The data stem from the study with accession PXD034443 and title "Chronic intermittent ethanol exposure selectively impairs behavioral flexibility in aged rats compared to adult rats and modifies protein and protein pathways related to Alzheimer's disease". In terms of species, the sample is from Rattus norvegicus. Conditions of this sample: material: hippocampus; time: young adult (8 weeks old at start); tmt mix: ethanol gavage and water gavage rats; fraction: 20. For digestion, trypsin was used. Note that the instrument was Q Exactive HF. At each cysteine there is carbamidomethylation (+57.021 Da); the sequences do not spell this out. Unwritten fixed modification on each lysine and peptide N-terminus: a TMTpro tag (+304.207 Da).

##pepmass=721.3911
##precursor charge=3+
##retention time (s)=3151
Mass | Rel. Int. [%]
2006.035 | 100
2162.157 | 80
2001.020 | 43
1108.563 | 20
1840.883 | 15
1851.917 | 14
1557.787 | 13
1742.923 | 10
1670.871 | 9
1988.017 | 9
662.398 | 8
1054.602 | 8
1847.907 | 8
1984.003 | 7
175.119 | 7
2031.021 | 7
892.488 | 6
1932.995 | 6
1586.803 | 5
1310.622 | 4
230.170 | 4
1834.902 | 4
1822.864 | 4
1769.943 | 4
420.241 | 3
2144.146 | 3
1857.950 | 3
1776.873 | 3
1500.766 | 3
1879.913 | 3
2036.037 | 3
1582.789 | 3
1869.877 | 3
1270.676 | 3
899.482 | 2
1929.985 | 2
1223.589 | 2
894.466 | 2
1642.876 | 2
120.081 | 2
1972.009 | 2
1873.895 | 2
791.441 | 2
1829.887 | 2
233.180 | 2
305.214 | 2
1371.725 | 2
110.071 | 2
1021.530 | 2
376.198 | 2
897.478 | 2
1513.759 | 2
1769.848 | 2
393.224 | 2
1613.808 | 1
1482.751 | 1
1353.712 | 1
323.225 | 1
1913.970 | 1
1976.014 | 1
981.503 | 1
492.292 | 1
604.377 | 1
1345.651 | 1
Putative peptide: DKSDSETEGLVFAR
Confidence: firm
Formula: C81[13C]14H154N20[15N]4O32; Calculated mass: 2161.1512 Da; Intensity explained: 42%; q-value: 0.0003; Protein's organism: Rattus norvegicus; Order not shown by the fragments: F12-A13
Annotation: 120.081 = immonium F; 175.119 = y1; 305.214 = whole tag; 376.198 = y3-NH3; 393.224 = y3; 420.241 = b1; 492.292 = y4; 662.398 = y6; 791.441 = y7; 892.488 = y8; 1021.530 = y9; 1054.602 = b4; 1108.563 = y10; 1223.589 = y11; 1270.676 = b6; 1310.622 = y12; 1353.712 = b7-H2O; 1371.725 = b7; 1482.751 = b8-H2O; 1500.766 = b8; 1557.787 = b9; 1642.876 = a10; 1670.871 = b10; 1742.923 = y13; 1769.943 = b11; 2162.157 = p